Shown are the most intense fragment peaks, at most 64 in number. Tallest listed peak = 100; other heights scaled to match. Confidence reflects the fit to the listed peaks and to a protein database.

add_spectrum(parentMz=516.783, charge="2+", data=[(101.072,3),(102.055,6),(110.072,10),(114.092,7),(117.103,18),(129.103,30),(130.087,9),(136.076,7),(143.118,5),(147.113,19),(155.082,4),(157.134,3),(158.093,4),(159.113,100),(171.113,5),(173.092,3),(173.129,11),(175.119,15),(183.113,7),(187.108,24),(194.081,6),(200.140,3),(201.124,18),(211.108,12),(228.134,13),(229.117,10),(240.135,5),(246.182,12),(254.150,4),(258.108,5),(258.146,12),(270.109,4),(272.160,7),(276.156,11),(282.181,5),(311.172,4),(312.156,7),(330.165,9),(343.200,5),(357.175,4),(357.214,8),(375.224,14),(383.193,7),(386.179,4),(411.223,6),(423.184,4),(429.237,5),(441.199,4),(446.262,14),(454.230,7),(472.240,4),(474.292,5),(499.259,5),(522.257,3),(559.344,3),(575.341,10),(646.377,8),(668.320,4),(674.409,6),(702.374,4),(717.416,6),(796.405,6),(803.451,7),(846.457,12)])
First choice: SVEASIAVEK
Reliability: 0.99
Next best: -
PTMs: none; Organism: Neurospora crassa; Measured neutral mass: 1031.551 Da
Assigned peaks:
* 102.055 = immonium E
* 129.103 = y_1-H2O
* 130.087 = y_1-NH3
* 143.118 = int AV-CO
* 147.113 = y_1
* 159.113 = a_2
* 171.113 = int AV
* 173.129 = int SI-CO
* 183.113 = int SI-H2O
* 187.108 = b_2
* 201.124 = int SI
* 211.108 = int VE-H2O
* 229.117 = int VE
* 254.150 = int ASI-H2O
* 258.146 = y_2-H2O
* 272.160 = int ASI
* 276.156 = y_2
* 343.200 = int ASIA
* 357.214 = y_3-H2O
* 375.224 = y_3
* 429.237 = y_4-NH3
* 446.262 = y_4
* 559.344 = y_5
* 646.377 = y_6
* 717.416 = y_7
* 846.457 = y_8

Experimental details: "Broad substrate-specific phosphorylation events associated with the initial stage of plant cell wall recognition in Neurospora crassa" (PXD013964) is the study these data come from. Biological source: Neurospora crassa. Conditions of this sample: strain: FGSC 2489; genotype: wild type; medium: Vogel's salts, pre-grown on 2% sucrose; treatment: D-galacturonic acid + L-rhamnose; dose: 1 mM each; time: 2 minute. The protease used was trypsin. These spectra were measured on Q Exactive.